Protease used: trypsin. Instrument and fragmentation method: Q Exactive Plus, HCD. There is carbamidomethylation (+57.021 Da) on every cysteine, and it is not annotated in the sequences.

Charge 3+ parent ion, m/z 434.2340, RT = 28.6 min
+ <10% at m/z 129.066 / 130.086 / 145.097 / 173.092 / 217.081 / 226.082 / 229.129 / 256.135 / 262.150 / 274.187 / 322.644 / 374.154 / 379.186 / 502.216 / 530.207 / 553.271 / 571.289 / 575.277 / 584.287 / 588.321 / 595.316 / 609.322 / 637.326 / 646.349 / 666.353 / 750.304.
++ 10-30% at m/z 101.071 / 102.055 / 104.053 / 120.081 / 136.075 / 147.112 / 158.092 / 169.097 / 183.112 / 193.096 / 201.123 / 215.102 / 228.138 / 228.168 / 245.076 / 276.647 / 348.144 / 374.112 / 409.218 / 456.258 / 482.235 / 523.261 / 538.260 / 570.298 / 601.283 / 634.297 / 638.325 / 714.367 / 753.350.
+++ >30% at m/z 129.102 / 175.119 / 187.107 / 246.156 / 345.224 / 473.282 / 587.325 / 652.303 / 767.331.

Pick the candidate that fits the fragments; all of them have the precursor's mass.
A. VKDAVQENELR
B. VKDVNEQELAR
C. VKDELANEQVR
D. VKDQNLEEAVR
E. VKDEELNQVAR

Answer: E
b and y ions matched: 2 for A, 3 for B, 3 for C, 4 for D and 8 for E.

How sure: firm, 98%
Interpreted peaks:
175.119  y1
246.156  y2
345.224  y3
473.282  y4
587.325  y5
228.168  b2
601.283  b5
714.367  b6
158.092  y1-17
229.129  y2-17
456.258  y4-17
570.298  y5-17
502.216  int(KDEE)
101.071  imm Q
102.055  imm E